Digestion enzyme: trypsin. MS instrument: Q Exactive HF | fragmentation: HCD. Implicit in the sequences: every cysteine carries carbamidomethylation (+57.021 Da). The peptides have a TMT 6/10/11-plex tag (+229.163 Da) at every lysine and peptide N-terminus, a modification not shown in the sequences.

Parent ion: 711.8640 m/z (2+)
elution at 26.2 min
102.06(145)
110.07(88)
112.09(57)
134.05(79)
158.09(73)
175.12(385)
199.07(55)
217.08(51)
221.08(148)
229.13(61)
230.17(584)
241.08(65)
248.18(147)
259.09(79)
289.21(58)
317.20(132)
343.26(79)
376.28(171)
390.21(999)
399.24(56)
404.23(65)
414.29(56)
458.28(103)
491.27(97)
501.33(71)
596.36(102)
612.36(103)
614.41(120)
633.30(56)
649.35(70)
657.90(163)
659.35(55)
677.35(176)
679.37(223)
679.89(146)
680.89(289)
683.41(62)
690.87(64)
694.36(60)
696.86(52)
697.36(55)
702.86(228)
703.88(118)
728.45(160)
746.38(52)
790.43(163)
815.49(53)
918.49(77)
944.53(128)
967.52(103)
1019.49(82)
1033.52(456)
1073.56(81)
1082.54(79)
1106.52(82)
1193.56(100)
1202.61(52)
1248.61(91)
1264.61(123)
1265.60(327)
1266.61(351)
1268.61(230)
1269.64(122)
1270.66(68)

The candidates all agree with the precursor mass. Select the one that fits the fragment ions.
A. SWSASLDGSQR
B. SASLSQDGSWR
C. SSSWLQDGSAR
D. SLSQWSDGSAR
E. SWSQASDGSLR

The answer is SSSWLQDGSAR, option C.

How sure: 0.99
Labelled peaks: 175.12 = y1, 390.21 = y4, 633.30 = y6, 746.38 = y7, 1019.49 = y9, 1106.52 = y10, 317.20 = b1, 404.23 = b2, 491.27 = b3, 677.35 = b4, 790.43 = b5, 918.49 = b6, 1033.52 = b7, 1248.61 = b10, 158.09 = y1-NH3, 229.13 = y2-NH3, 289.21 = a1, 649.35 = a4, 702.86 = precursor-H2O(2+), 112.09 = R-NH3 immonium, 230.17 = intact tag